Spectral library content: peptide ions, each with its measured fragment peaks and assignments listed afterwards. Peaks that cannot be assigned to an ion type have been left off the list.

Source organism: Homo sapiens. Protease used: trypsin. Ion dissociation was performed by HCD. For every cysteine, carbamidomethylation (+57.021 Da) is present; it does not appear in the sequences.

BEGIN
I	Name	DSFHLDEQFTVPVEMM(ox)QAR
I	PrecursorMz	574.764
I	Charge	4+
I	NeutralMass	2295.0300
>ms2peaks
101.0712 14 immonium Q
102.0553 18 immonium E
104.0531 11 immonium M
110.0715 13 immonium H
120.0809 100 immonium F
169.1333 59 internal-VP-CO
173.1283 20 internal-TV-CO
175.0712 14 a2
175.1187 16 y1
197.1282 32 internal-VP
201.1233 11 internal-TV
203.0661 12 b2
231.1124 21 internal-FT-H2O
246.1557 10 y2
249.1231 8 internal-FT
326.1706 24 internal-PVE
374.2142 21 y3
457.2512 12 y4-CH4SO
480.2231 7 y8-H2O++
486.7049 7 b8++
487.1925 14 b4
489.2300 55 y8++
521.2495 23 y4
588.2925 25 y5-CH4SO
600.2773 13 b5
601.7587 15 b10-H2O++
610.7638 9 b10++
652.2904 25 y5
715.3026 22 b6
717.3342 34 y6-CH4SO
763.3209 11 y6-H2O
781.3323 44 y6
844.3461 25 b7
880.4017 12 y7
913.4558 21 y8-CH4SO
972.4045 38 b8
977.4529 24 y8
1119.4738 8 b9
1202.5110 21 b10-H2O
END
Confidence in the match: confident

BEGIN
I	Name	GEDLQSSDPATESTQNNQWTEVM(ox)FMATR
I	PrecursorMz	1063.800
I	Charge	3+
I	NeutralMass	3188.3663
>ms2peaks
175.1195 18 y1
187.0712 18 b2
242.1501 14 internal-LQ
276.1660 16 y2
302.0976 75 b3
347.2029 70 y3
387.1874 29 a4
415.1815 26 b4
478.2443 59 y4
543.2426 21 b5
625.3119 24 y5
772.3430 70 y6
807.4202 20 y7-CH4SO
832.3257 22 b8
871.4175 53 y7
1000.4482 51 y8
1037.5084 52 y9-CH4SO
1101.5105 100 y9
1287.5898 29 y10
END
Confidence in the match: probable

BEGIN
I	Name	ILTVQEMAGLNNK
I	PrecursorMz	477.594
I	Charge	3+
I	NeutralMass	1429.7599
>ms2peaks
101.0715 22 immonium Q
102.0554 33 immonium E
104.0534 99 immonium M
129.1024 85 y1-H2O
147.1127 17 y1
199.1808 50 a2
227.1747 25 b2
261.1576 44 y2
310.2121 15 b3-H2O
328.2240 8 b3
329.1828 7 internal-TVQ
358.1729 13 y3-NH3
375.1982 34 y3
409.2806 7 b4-H2O
488.2816 7 y4
545.3051 100 y5
599.3109 13 y6-NH3
616.3416 97 y6
666.3862 23 b6-H2O
684.3912 32 b6
747.3788 18 y7
876.4249 13 y8
1004.4857 6 y9
END
Confidence in the match: confident

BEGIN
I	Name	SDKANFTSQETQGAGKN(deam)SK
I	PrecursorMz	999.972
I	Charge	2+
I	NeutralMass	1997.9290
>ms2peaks
129.1022 100 y1-H2O
186.1238 11 internal-GK
234.1448 41 y2
313.1509 18 b3-H2O
331.1607 13 b3
349.1719 42 y3
384.1875 48 b4-H2O
402.1976 65 b4
429.2083 13 internal-DKAN
477.2663 14 y4
499.2154 12 b5-NH3
516.2410 39 b5
534.2872 39 y5
605.3253 22 y6
635.3124 15 a6
662.3464 50 y7
663.3099 25 b6
764.3588 12 b7
773.3762 14 y8-NH3
883.4052 11 b17++
891.4515 35 y9
898.9407 23 y17++
990.9678 21 p-H2O++
991.4622 41 p-NH3++
1020.4938 24 y10
1131.5266 11 y11-NH3
1148.5558 13 y11
1218.5679 9 y12-NH3
1235.5869 69 y12
1336.6321 66 y13
1483.6991 32 y14
1580.7292 16 y15-NH3
1597.7449 36 y15
1668.7759 26 y16
END
Confidence in the match: confident

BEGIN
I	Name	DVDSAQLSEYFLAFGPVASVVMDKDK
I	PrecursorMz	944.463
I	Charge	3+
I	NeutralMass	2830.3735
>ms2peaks
120.0807 16 immonium F
136.0753 8 immonium Y
185.0556 7 internal-DS-H2O
187.1073 100 a2
200.1027 8 internal-AQ
203.0659 11 internal-DS
215.1023 47 b2
217.0810 5 internal-SE
256.0922 18 internal-DSA-H2O
262.1392 6 y2
274.1025 8 internal-DSA
287.1344 7 internal-SAQ
311.1385 7 internal-YF
330.1289 25 b3
380.1439 12 internal-SEY
390.2346 11 y3
399.1499 15 b4-H2O
402.1617 11 internal-DSAQ
417.1613 14 b4
424.2240 6 internal-YFL
470.1857 22 b5-H2O
488.1968 13 b5
527.2117 8 internal-SEYF
594.8185 10 y11++
598.2447 5 b6-H2O
616.2529 10 b6
623.3315 10 y12++
636.3011 17 y5
696.8616 9 y13++
711.3310 11 b7-H2O
729.3370 11 b7
732.3840 9 y14++
735.3685 21 y6
834.4355 6 y7
862.4554 7 y16++
862.9548 8 y16++ M+1
921.4683 18 y8
992.5059 19 y9
1052.0282 20 y19++
1108.5726 12 y20++
1164.0831 8 y21-NH3++
1172.6025 6 y21++
1188.6268 40 y11
1208.1182 6 y22++
1245.6490 70 y12
1309.1509 6 y24++
1392.7146 42 y13
1463.7538 32 y14
1576.8336 12 y15
1723.9189 6 y16
END
Confidence in the match: confident